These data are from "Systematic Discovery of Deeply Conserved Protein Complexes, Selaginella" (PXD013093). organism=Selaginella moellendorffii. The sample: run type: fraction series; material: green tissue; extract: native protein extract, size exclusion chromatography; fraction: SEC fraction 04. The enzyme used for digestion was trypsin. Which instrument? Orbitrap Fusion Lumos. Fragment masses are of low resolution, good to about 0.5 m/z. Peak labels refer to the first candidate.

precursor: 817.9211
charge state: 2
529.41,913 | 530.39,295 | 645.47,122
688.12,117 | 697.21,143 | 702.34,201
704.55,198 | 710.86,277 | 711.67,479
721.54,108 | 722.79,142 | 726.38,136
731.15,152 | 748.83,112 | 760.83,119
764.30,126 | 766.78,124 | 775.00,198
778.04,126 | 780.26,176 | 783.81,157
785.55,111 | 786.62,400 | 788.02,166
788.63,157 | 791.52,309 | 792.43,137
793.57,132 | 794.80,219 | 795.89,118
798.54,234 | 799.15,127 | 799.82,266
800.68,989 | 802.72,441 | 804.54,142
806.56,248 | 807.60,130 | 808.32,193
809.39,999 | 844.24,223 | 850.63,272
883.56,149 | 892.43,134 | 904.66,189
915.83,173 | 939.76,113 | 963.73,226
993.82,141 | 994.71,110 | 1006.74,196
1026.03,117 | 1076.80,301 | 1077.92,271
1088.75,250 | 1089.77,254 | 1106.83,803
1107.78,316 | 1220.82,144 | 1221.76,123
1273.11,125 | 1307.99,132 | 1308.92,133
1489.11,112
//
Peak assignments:
m/z 529.41: y5
m/z 710.86: y13^2
m/z 809.39: precursor-H2O^2
m/z 530.39: y5 13C
Candidate peptides:
- TILSSQTM[Oxidation]DIPEGVK (prob. 0.98)
Modifications: oxidation on M8
Molecular formula: C69H119N17O26S
Protein match: Large ribosomal subunit protein uL6 alpha-beta domain-containing protein (SELMODRAFT_158459, D8SQ71)
Precursor neutral mass: 1633.828 Da
Residues the ladder does not order: T1-I2, L3-I10, P11-K15